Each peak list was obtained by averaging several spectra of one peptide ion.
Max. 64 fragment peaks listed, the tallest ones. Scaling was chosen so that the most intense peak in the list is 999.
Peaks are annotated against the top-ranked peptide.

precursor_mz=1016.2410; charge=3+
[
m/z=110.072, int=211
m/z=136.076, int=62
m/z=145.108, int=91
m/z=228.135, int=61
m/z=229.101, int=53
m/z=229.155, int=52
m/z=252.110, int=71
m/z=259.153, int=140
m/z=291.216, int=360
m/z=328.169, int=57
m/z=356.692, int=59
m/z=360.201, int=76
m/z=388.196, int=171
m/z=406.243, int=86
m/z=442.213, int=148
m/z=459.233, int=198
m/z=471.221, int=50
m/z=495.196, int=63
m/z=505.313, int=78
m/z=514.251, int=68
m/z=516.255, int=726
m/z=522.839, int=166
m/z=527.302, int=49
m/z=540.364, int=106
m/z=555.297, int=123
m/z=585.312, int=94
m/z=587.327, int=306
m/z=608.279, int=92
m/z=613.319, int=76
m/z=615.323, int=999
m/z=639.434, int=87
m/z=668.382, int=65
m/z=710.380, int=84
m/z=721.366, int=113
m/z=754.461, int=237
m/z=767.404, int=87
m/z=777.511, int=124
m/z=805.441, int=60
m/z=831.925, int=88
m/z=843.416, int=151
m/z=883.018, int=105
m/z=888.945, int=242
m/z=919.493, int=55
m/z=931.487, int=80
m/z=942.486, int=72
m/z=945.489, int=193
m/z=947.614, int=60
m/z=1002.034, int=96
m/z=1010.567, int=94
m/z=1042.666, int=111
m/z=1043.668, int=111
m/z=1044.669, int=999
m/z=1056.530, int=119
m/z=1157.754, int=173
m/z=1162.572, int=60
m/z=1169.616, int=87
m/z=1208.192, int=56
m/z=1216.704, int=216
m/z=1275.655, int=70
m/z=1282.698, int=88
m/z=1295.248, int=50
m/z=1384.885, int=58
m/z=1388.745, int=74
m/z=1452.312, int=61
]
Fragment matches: 110.072 (Imm-H), 145.108 (cleaved tag), 228.135 (NL internal), 229.101 (PM internal), 252.110 (HN internal), 259.153 (b1), 291.216 (y1), 328.169 (VPM internal), 360.201 (a2), 388.196 (b2), 406.243 (y2), 442.213 (PMVN internal), 459.233 (b3), 471.221 (NENI internal), 495.196 (HNEN internal), 505.313 (y3), 516.255 (b4), 522.839 (y7^2), 540.364 (PGIK[iTRAQ4plex] internal), 555.297 (PMVNL internal), 587.327 (a5), 615.323 (b5), 639.434 (PGIK[iTRAQ4plex]V internal), 668.382 (PMVNLL internal), 710.380 (b12^2), 754.461 (PGIK[iTRAQ4plex]VD internal), 767.404 (b13^2), 777.511 (y4), 831.925 (b14^2), 843.416 (b7), 883.018 (y13^2), 888.945 (b15^2), 942.486 (b8), 945.489 (b16^2), 947.614 (y6), 1002.034 (b17^2), 1010.567 (p-NH3^3), 1044.669 (y7), 1056.530 (b9), 1157.754 (y8), 1169.616 (b10), 1208.192 (y19-NH3^2), 1216.704 (y19^2), 1282.698 (b11), 1384.885 (y10)
Best candidate: [iTRAQ4plex]-NEAGVPMVNLLHNENIIPGIK[iTRAQ4plex]VDK[iTRAQ4plex] [0.99]
Mods: an iTRAQ 4-plex tag on the N-terminus, an iTRAQ 4-plex tag on K21 and an iTRAQ 4-plex tag on K24
Elemental formula: C127[13C]9H228N35[15N]3O38S
Bond coverage: 21 of 23
Residues the ladder does not order: P6-M7, G19-I20

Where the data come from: The sample comes from Plasmodium falciparum. Method used for fragmentation: HCD.